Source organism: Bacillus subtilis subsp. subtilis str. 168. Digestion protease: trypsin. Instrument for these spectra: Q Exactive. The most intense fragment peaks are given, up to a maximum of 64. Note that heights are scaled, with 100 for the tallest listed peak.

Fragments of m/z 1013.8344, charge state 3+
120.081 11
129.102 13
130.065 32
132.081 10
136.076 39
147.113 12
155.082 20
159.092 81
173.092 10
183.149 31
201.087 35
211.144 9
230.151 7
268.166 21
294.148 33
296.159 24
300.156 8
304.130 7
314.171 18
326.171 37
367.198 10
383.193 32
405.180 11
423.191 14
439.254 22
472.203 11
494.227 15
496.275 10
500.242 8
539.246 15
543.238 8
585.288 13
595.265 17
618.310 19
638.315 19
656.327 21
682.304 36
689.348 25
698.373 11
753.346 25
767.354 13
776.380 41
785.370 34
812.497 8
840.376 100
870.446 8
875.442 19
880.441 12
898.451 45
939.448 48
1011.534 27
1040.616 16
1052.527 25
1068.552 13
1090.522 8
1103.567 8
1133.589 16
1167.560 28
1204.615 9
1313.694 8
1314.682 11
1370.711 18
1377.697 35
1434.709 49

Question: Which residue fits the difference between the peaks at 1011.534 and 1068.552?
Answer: A residue mass of 57.021, that of glycine (G), matches the observed gap of 57.018.

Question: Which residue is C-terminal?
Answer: Lysine, i.e. K.

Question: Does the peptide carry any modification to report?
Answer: Yes. Reportable: oxidation on M28.

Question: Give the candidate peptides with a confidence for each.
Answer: EAIADGVELIGYTSWGPIDLVSASTAEM(ox)K [0.99]

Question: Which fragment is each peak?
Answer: 840.376 = y8 | 159.092 = W immonium | 1434.709 = y14 | 939.448 = y9 | 898.451 = b9 | 776.380 = y8-CH4SO | 136.076 = Y immonium | 326.171 = internal PID | 682.304 = y6 | 201.087 = b2 | 1377.697 = y13 | 785.370 = b8 | 294.148 = y2 | 383.193 = internal GPID | 183.149 = internal PI-CO | 1167.560 = y11 | 1011.534 = b10 | 689.348 = y13++ | 1052.527 = y10 | 753.346 = y7 | 296.159 = b3-H2O | 439.254 = internal PIDL | 656.327 = b7 | 268.166 = internal GPI | 155.082 = internal GP | 618.310 = y6-CH4SO | 638.315 = b7-H2O | 875.442 = y9-CH4SO | 314.171 = b3 | 1370.711 = y14-CH4SO | 595.265 = y5 | 494.227 = y4 | 539.246 = b6-H2O | 423.191 = y3 | 767.354 = b8-H2O | 1068.552 = b11 | 129.102 = y1-H2O | 880.441 = b9-H2O | 147.113 = y1 | 405.180 = y3-H2O | 173.092 = a2 | 367.198 = b4-H2O | 211.144 = internal PI | 1313.694 = y13-CH4SO | 500.242 = b5 | 300.156 = internal IAD | 230.151 = y2-CH4SO

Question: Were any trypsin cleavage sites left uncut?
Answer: No site was missed.